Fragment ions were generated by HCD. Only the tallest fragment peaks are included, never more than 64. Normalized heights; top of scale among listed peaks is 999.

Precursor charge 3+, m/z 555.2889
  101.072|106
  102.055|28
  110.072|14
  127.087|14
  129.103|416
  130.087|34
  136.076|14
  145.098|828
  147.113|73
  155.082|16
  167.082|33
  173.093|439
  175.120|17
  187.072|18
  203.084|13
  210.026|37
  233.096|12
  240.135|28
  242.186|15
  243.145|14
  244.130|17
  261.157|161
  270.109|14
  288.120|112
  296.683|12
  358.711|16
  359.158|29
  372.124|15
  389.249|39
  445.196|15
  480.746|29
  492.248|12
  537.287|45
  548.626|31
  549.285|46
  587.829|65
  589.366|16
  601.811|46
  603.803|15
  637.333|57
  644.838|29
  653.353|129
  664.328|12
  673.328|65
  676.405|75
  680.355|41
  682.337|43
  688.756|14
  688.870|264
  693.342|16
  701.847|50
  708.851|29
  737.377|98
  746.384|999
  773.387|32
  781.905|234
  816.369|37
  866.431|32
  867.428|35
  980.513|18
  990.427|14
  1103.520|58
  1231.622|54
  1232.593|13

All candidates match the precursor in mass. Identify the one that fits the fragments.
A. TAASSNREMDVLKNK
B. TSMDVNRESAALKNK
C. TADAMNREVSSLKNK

Answer C: TADAMNREVSSLKNK. Tally of matched b and y ions: 7 for A, 4 for B and 14 for C.

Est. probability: 0.99
Identified fragments: 147.11 (y1), 261.16 (y2), 389.25 (y3), 589.37 (y5), 676.41 (y6), 587.83 (y10^2+), 653.35 (y11^2+), 688.87 (y12^2+), 746.38 (y13^2+), 781.91 (y14^2+), 173.09 (b2), 288.12 (b3), 359.16 (b4), 445.20 (b8^2+), 129.10 (y1-18), 130.09 (y1-17), 243.15 (y2-18), 244.13 (y2-17), 644.84 (y11-17^2+), 680.36 (y12-17^2+), 737.38 (y13-18^2+), 773.39 (y14-17^2+), 155.08 (b2-18), 270.11 (b3-18), 693.34 (b13-18^2+), 145.10 (a2), 549.29 (precursor-18^3+), 187.07 (int AD), 203.08 (int AM), 242.19 (int LK), 102.06 (E immonium)